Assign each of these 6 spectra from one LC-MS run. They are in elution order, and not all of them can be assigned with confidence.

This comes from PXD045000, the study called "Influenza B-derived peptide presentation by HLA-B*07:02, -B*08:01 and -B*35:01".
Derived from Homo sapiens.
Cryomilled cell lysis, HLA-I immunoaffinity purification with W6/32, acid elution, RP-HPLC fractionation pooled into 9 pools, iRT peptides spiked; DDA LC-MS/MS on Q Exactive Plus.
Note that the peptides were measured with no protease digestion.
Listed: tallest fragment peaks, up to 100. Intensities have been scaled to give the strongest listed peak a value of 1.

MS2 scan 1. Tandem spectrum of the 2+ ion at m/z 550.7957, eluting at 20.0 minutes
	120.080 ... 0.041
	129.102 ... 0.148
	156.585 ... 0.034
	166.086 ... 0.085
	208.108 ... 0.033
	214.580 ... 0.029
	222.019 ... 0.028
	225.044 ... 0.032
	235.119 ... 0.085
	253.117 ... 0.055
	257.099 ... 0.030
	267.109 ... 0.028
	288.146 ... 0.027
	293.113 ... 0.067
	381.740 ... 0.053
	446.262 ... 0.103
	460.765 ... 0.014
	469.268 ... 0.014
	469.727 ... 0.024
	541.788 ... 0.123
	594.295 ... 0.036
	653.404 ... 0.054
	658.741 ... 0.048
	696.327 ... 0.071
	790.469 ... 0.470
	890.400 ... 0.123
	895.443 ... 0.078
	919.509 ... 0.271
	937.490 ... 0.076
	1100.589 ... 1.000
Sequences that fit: unidentified

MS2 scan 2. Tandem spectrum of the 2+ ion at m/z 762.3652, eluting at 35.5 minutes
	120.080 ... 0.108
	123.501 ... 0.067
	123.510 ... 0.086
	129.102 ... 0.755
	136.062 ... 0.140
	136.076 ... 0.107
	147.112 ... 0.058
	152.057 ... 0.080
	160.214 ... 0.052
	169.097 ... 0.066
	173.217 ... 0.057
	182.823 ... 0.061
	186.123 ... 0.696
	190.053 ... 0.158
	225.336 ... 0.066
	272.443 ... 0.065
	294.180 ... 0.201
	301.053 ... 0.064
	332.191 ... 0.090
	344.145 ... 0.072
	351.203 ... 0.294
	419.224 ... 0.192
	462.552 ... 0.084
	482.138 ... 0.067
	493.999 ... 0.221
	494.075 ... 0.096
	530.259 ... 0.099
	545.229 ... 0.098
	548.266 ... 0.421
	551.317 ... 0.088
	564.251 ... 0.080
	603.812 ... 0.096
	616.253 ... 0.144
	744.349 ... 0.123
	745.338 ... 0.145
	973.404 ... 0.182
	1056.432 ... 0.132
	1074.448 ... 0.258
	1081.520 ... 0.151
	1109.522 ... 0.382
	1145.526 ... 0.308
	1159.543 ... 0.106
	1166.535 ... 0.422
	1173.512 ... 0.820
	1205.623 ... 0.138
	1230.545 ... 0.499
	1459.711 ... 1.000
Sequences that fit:
* (+42.01)-M(+15.99)EPGRGGTETVGKF 90%
Residues the ladder does not order: P3-E9, K13-F14
Matched peaks: immonium F at 120.080, b1 at 190.053, y2 at 294.180, y3 at 351.203, y5 at 551.317, b9 at 973.404, b10-H2O at 1056.432, b10 at 1074.448, b11-CH4SO at 1109.522, a11 at 1145.526, b12-CH4SO at 1166.535, b11 at 1173.512, y12 at 1205.623, b12 at 1230.545

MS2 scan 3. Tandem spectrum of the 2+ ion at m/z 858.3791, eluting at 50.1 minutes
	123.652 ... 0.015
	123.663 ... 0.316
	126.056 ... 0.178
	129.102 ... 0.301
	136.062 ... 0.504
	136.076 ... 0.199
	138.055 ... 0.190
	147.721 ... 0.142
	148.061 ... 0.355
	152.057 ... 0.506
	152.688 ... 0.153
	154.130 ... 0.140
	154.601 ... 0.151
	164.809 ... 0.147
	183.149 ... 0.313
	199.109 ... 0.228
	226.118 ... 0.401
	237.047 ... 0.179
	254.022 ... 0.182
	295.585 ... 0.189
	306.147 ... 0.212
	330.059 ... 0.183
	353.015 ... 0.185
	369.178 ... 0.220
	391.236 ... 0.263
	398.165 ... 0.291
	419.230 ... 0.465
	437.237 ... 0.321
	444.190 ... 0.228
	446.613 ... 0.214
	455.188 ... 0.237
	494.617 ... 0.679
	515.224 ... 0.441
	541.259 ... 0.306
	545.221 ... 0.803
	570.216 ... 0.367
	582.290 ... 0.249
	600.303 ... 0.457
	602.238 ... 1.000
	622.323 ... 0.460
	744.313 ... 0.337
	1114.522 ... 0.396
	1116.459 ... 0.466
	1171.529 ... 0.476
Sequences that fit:
* EPPLYPM(+15.99)AGAAGPQGDE 90%
Residues the ladder does not order: E1-L4, P6-G9, P13-D16
Matched peaks: immonium Y at 136.076, y1 at 148.061, a2 at 199.109, internal PQ at 226.118, b3-H2O at 306.147, internal PQGD at 398.165, b4-H2O at 419.230, b4 at 437.237, internal PM(+15.99)AGA at 444.190, internal PM(+15.99)AGAA at 515.224, y5 at 545.221, b5-H2O at 582.290, b5 at 600.303, y6 at 602.238, y8 at 744.313, b11 at 1114.522, y12 at 1116.459, b12 at 1171.529

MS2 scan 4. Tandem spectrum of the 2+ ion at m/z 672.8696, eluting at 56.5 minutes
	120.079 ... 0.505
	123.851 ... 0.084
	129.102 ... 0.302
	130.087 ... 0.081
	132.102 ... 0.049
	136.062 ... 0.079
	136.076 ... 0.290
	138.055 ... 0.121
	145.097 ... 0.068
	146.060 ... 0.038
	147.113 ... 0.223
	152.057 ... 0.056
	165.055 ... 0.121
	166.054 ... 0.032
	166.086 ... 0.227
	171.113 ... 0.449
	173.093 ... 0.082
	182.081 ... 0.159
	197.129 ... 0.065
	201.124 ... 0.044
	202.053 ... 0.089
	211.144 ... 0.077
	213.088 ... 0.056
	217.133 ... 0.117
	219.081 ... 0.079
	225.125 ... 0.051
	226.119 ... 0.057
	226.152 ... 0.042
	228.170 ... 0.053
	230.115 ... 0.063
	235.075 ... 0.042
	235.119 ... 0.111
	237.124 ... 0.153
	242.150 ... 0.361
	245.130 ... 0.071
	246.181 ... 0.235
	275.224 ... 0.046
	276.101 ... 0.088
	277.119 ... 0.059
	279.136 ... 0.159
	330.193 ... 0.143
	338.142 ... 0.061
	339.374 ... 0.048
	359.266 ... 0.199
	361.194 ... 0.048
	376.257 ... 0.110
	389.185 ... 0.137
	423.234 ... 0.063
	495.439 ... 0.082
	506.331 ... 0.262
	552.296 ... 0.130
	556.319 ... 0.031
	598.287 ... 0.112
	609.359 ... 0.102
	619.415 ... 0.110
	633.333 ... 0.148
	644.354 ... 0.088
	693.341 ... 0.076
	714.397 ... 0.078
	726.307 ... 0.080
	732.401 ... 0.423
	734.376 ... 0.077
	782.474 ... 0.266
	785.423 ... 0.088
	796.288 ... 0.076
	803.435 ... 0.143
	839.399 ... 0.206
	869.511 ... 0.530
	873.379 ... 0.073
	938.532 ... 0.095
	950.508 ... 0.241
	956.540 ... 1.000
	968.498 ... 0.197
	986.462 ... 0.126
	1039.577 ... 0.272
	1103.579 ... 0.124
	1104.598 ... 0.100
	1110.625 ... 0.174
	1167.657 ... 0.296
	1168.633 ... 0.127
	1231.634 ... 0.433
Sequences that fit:
* IGAM(+15.99)SSYLFIVK 99%
Residues the ladder does not order: none
Matched peaks: immonium F at 120.079, y1-H2O at 129.102, y1-NH3 at 130.087, immonium Y at 136.076, y1 at 147.113, b2 at 171.113, internal AM(+15.99) at 219.081, y2-H2O at 228.170, internal M(+15.99)S at 235.075, b3 at 242.150, y2 at 246.181, internal GAM(+15.99) at 276.101, y3 at 359.266, b4 at 389.185, y4 at 506.331, y9 2+ at 552.296, y5 at 619.415, b7 at 726.307, y6 at 782.474, b8 at 839.399, y7 at 869.511, y8-H2O at 938.532, y8 at 956.540, b9 at 986.462, y9-CH4SO at 1039.577, y9 at 1103.579, y11 at 1231.634

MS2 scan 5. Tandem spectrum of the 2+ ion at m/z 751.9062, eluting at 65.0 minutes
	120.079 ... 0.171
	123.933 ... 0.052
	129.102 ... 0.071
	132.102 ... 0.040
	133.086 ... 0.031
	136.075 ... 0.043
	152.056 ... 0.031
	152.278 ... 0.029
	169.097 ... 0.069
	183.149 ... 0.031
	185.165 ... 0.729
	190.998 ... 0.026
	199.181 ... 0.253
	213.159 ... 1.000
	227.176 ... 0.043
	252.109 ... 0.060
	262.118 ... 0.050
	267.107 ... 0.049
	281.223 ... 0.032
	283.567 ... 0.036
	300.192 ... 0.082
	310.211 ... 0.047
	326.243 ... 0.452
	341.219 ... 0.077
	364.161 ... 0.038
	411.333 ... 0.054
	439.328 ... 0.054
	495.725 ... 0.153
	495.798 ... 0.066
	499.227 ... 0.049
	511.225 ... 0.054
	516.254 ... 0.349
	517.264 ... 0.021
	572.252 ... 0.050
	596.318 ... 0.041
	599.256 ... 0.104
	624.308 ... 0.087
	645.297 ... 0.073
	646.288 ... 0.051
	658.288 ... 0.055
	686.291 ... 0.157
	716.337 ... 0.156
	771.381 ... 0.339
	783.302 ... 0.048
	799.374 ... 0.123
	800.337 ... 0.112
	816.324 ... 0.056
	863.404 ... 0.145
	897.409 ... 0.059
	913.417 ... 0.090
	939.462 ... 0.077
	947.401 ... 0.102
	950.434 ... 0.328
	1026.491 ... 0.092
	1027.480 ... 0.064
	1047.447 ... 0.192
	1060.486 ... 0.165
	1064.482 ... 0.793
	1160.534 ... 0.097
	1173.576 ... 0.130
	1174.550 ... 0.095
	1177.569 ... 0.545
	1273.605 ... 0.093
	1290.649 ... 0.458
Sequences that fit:
* LVIINSFAEHNFV 99%
Residues the ladder does not order: L1-V2, H10-V13
Matched peaks: immonium F at 120.079, a2 at 185.165, internal II-CO at 199.181, b2 at 213.159, internal II at 227.176, internal HN at 252.109, internal NF at 262.118, internal EH at 267.107, b3 at 326.243, internal IIN at 341.219, a4 at 411.333, b4 at 439.328, y4-NH3 at 499.227, y4 at 516.254, y5 at 645.297, y6 at 716.337, y7 at 863.404, y8 at 950.434, y9-NH3 at 1047.447, y9 at 1064.482, y10-NH3 at 1160.534, y10 at 1177.569, y11-NH3 at 1273.605, y11 at 1290.649

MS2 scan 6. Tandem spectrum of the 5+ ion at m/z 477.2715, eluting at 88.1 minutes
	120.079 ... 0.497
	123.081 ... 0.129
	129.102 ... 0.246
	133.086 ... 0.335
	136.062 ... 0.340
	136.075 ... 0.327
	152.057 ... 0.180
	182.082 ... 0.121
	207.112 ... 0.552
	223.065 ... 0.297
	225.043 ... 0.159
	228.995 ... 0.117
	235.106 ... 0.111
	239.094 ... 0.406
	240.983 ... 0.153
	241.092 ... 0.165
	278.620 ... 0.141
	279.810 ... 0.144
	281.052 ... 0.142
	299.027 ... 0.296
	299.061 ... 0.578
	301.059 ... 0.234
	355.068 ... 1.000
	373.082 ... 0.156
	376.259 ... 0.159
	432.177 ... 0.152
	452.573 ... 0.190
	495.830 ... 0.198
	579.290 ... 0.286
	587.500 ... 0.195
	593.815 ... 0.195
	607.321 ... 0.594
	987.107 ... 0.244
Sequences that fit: no confident match